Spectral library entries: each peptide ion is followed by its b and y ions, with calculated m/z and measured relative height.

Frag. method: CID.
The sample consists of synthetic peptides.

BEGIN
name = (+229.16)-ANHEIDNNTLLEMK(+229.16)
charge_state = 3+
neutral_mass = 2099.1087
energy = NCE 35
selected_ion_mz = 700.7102
mass/charge	Int.	Ion
276.658	10	b3²⁺
301.207	20	b1
341.180	50	b4²⁺
375.225	30	y4²⁺
376.276	420	y1
397.722	30	b5²⁺
415.250	30	b2
455.235	70	b6²⁺
507.316	520	y2
512.256	90	b7²⁺
539.312	30	y7²⁺
552.309	50	b3
569.278	290	b8²⁺
596.334	20	y8²⁺
619.802	670	b9²⁺
636.359	780	y3
653.847	170	y9²⁺
676.344	590	b10²⁺
681.352	160	b4
710.389	20	y10²⁺
732.886	590	b11²⁺
749.443	740	y4
774.911	20	y11²⁺
794.436	70	b5
797.407	1000	b12²⁺
843.440	20	y12²⁺
862.527	350	y5
900.462	20	y13²⁺
909.463	70	b6
963.575	110	y6
1023.506	30	b7
1077.618	20	y7
1137.549	20	b8
1191.661	10	y8
1306.687	10	y9
END

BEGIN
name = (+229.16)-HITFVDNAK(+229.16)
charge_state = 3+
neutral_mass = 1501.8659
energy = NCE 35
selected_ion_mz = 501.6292
mass/charge	Int.	Ion
281.182	10	y3²⁺
291.184	10	b3²⁺
338.695	20	y4²⁺
364.718	90	b4²⁺
367.229	10	b1
376.276	220	y1
388.229	20	y5²⁺
414.252	160	b5²⁺
447.313	70	y2
471.766	120	b6²⁺
480.313	1000	b2
528.787	80	b7²⁺
561.356	60	y3
564.306	160	b8²⁺
581.361	30	b3
676.383	80	y4
728.429	40	b4
827.498	30	b5
942.525	10	b6
END

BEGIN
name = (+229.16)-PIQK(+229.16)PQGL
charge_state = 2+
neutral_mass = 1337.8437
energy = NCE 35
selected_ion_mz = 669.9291
mass/charge	Int.	Ion
317.182	10	y3
327.223	50	b1
386.250	30	y5²⁺
414.235	210	y4
440.307	330	b2
463.315	830	b4²⁺
506.821	20	y7²⁺
511.842	80	b5²⁺
568.366	440	b3
575.871	1000	b6²⁺
604.382	800	b7²⁺
771.493	500	y5
899.551	320	y6
925.624	540	b4
1012.635	110	y7
END

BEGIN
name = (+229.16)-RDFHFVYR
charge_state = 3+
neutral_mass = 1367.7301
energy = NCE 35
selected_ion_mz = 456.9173
mass/charge	Int.	Ion
169.595	20	y2²⁺
175.119	540	y1
193.639	100	b1²⁺
219.129	10	y3²⁺
251.153	300	b2²⁺
292.663	10	y4²⁺
324.687	60	b3²⁺
338.182	120	y2
361.193	140	y5²⁺
386.271	80	b1
393.216	240	b4²⁺
434.727	310	y6²⁺
437.251	350	y3
466.751	330	b5²⁺
492.240	50	y7²⁺
501.298	140	b2
516.285	450	b6²⁺
584.319	660	y4
597.817	1000	b7²⁺
648.367	10	b3
721.378	90	y5
785.426	20	b4
868.446	160	y6
983.473	20	y7
END

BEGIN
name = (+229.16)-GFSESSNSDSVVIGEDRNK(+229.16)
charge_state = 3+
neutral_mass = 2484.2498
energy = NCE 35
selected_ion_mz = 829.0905
mass/charge	Int.	Ion
323.714	280	y3²⁺
376.276	280	y1
381.227	120	y4²⁺
434.260	80	b2
474.259	80	y6²⁺
490.319	120	y2
521.292	80	b3
530.801	120	y7²⁺
580.335	120	y8²⁺
646.420	160	y3
650.335	280	b4
673.385	1000	y10²⁺
730.899	80	y11²⁺
737.367	120	b5
761.447	120	y4
774.415	120	y12²⁺
874.952	40	y14²⁺
890.489	40	y5
918.468	240	y15²⁺
938.442	80	b7
947.511	240	y6
982.990	80	y16²⁺
998.477	120	b17²⁺
1025.474	80	b8
1026.506	160	y17²⁺
1055.498	160	b18²⁺
1060.595	200	y7
1100.040	40	y18²⁺
1140.501	400	b9
1159.663	120	y8
1227.533	80	b10
1326.601	80	b11
1345.764	40	y10
1425.670	40	b12
1839.845	80	b16
END

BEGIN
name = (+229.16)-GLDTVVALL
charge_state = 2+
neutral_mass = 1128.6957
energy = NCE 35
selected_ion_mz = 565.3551
mass/charge	Int.	Ion
245.186	214	y2
316.223	71	y3
415.292	71	y4
515.303	143	b3
715.419	143	b5
814.487	286	b6
885.524	1000	b7
END

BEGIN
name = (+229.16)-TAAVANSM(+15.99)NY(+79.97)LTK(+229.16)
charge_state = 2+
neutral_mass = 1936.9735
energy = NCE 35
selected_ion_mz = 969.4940
mass/charge	Int.	Ion
331.218	120	b1
376.276	320	y1
402.255	370	b2
473.292	710	b3
477.323	250	y2
572.361	1000	b4
590.407	210	y3
591.277	50	y7²⁺
643.398	620	b5
648.299	10	y8²⁺
683.817	30	y9²⁺
733.352	20	y10²⁺
757.441	530	b6
768.870	20	y11²⁺
804.389	20	y12²⁺
833.437	130	y4
844.473	250	b7
947.480	400	y5
991.508	70	b8
1094.516	120	y6
1105.551	60	b9
1181.547	350	y7
1295.590	380	y8
1348.581	170	b10
1366.628	530	y9
1461.665	110	b11
1465.696	210	y10
1536.733	130	y11
1562.712	80	b12
1607.770	100	y12
END

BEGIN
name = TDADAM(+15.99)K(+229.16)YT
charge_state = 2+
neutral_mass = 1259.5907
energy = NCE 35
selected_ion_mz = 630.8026
mass/charge	Int.	Ion
217.082	60	b2
283.129	80	y2
288.119	50	b3
403.146	90	b4
429.733	30	y5²⁺
474.183	100	b5
487.247	10	y6²⁺
489.742	540	b7²⁺
522.765	140	y7²⁺
571.273	1000	b8²⁺
580.279	20	y8²⁺
621.218	30	b6
640.387	290	y3
787.422	280	y4
858.459	170	y5
973.486	110	y6
978.476	150	b7
1044.523	30	y7
END

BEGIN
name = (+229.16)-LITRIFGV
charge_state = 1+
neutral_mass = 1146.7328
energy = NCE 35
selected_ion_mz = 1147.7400
mass/charge	Int.	Ion
343.254	213	b1
456.338	462	b2
557.386	275	b3
591.361	62	y5
692.409	162	y6
713.487	1000	b4
805.493	150	y7
826.571	200	b5
973.640	550	b6
1030.661	725	b7
END

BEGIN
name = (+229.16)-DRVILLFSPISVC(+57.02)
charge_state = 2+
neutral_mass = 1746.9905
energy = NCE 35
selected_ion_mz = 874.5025
mass/charge	Int.	Ion
345.197	53	b1
470.313	26	b6²⁺
501.298	26	b2
543.847	53	b7²⁺
575.286	184	y5
587.363	184	b8²⁺
600.367	79	b3
635.890	132	b9²⁺
662.318	132	y6
692.432	342	b10²⁺
702.408	132	y12²⁺
713.451	237	b4
735.948	710	b11²⁺
785.482	1000	b12²⁺
809.386	447	y7
826.535	290	b5
922.470	79	y8
939.619	184	b6
1035.554	26	y9
1086.687	342	b7
1173.719	395	b8
1383.856	237	b10
1403.808	79	y12
1470.888	79	b11
1569.957	79	b12
END

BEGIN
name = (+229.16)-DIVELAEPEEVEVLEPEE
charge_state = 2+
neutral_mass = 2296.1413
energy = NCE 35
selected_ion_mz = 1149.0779
mass/charge	Int.	Ion
374.156	400	y3
458.281	30	b2
503.198	160	y4
557.350	30	b3
616.282	130	y5
686.392	80	b4
715.351	50	y6
799.476	170	b5
844.393	130	y7
870.513	260	b6
943.462	80	y8
999.556	1000	b7
1072.505	30	y9
1096.609	80	b8
1201.547	40	y10
1225.651	40	b9
1298.600	790	y11
1354.694	80	b10
1427.642	170	y12
1453.762	80	b11
1498.680	50	y13
1582.805	80	b12
1611.764	30	y14
1681.873	180	b13
1740.806	40	y15
1794.957	230	b14
1924.000	670	b15
END